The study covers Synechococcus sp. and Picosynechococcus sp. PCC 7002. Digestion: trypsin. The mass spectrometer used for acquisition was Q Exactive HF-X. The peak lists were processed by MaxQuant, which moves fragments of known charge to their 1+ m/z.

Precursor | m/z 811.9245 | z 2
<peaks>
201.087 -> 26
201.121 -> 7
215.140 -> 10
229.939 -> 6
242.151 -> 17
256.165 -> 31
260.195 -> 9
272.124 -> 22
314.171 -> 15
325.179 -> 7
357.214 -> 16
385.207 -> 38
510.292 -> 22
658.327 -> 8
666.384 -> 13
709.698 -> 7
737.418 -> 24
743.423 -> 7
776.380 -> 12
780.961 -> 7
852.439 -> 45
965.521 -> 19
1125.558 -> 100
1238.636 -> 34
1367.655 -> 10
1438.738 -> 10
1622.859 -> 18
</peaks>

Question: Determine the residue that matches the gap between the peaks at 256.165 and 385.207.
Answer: The spacing of 129.042 matches glutamate (E), whose residue mass is 129.043.

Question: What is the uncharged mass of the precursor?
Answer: 1621.834 Da, found by subtracting 1.00728 from the m/z and multiplying the difference by 2.

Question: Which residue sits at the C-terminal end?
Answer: Residue: lysine (K).

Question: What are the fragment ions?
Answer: 260.195 = y_2+ +LK; 510.292 = y_4+ +SY; 666.384 = y_6+ +GV; 737.418 = y_7+ +A; 852.439 = y_8+ +D; 965.521 = y_9+ +L; 1125.558 = y_10+ +C[Carbamidomethyl]; 1238.636 = y_11+ +I; 1438.738 = y_13+ +AE; 256.165 = b_3+ +LAA; 385.207 = b_4+ +E; 658.327 = b_6+ +IC[Carbamidomethyl]; 357.214 = a_4+; 201.087 = internal AE; 272.124 = internal AAE; 314.171 = internal AEI

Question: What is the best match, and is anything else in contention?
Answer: LAAEIC[Carbamidomethyl]LDAGVSYLK (near certain)